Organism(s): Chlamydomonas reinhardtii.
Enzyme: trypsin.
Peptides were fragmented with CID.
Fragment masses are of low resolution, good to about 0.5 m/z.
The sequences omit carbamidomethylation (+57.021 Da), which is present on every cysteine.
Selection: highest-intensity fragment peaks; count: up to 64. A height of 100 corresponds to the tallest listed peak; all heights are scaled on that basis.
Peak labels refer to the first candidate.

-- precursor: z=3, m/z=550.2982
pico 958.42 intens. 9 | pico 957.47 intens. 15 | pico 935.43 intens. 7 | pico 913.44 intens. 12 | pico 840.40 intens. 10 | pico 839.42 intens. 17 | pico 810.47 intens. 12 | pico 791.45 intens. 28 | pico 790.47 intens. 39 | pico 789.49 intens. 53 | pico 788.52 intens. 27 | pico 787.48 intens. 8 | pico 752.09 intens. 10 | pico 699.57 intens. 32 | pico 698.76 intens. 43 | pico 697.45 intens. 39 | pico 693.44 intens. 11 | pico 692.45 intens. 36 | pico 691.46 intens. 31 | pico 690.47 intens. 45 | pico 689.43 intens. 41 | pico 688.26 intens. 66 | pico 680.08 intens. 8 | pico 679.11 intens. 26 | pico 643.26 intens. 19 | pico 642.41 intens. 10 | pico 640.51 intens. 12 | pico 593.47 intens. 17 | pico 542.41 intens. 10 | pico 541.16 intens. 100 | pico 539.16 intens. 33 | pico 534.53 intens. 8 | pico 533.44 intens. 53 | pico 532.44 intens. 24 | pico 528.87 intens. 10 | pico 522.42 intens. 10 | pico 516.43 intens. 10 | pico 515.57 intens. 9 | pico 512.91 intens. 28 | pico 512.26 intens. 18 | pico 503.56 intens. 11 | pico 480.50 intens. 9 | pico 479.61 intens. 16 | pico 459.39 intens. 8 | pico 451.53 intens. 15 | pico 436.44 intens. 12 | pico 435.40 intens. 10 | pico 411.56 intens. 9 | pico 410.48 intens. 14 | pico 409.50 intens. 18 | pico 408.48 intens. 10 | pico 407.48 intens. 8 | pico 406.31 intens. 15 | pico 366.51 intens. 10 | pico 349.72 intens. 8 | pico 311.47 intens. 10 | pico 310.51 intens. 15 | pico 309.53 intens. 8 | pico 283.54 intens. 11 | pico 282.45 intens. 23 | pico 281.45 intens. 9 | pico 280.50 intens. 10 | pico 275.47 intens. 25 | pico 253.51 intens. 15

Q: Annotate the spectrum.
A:
y6 640.51
y7 697.45
y8 810.47
y9 957.47
y9 2+ 479.61
y10 2+ 528.87
y12 2+ 642.41
y13 2+ 698.76
b5 593.47
b6 692.45
b7 839.42
b12 2+ 688.26
b14 2+ 752.09
b8-NH3 935.43
b6 isotope 693.44
b7 isotope 840.40
y9 isotope 958.42

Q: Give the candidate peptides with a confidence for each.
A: DHLNIVFIGHIDAGK (confidence 0.99)

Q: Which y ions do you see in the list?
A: y6, y7, y8, y9, y10, y12 and y13.

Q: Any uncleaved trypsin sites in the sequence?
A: No, none.

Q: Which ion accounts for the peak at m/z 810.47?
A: The m/z 810.47 peak is y8, meaning the last 8 residues (IGHIDAGK), charge 1+.